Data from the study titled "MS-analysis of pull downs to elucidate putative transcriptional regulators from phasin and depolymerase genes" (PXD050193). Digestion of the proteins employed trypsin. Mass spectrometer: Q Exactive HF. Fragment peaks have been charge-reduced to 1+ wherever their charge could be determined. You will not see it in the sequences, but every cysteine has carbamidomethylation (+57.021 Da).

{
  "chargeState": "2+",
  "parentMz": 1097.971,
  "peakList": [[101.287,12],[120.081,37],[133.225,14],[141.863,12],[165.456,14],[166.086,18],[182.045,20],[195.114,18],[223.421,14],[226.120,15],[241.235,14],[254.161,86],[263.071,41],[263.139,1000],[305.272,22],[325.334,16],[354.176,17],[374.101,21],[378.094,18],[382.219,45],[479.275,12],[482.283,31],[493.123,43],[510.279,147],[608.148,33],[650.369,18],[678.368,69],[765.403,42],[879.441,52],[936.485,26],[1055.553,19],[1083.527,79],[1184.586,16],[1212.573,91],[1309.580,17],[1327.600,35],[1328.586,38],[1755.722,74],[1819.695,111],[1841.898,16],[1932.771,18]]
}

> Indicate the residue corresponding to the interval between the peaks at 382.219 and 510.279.
The separation is 128.060, consistent with glutamine (Q) at residue mass 128.059.

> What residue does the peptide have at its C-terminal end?
Phenylalanine [F].

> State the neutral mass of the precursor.
2193.927 Da, which is the difference m/z − 1.00728 multiplied by 2.

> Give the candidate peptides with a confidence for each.
RPQQPASNGFEDM(+15.99)DDDIPF (99%)

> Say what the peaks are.
ion	m/z
imm F	120.081
y(1)+	166.086
PQ internal	226.120
b(2)+	254.161
DM(+15.99) internal	263.071
y(2)+	263.139
PQQ internal	354.176
DM(+15.99)D internal	378.094
b(3)+	382.219
a(4)+	482.283
DM(+15.99)DD internal	493.123
b(4)+	510.279
a(6)+	650.369
b(6)+	678.368
b(7)+	765.403
b(8)+	879.441
b(10)+	1083.527
a(11)+	1184.586
b(11)+	1212.573
b(12)-H2O+	1309.580
b(12)+	1327.600
b(16)-CH4SO+	1755.722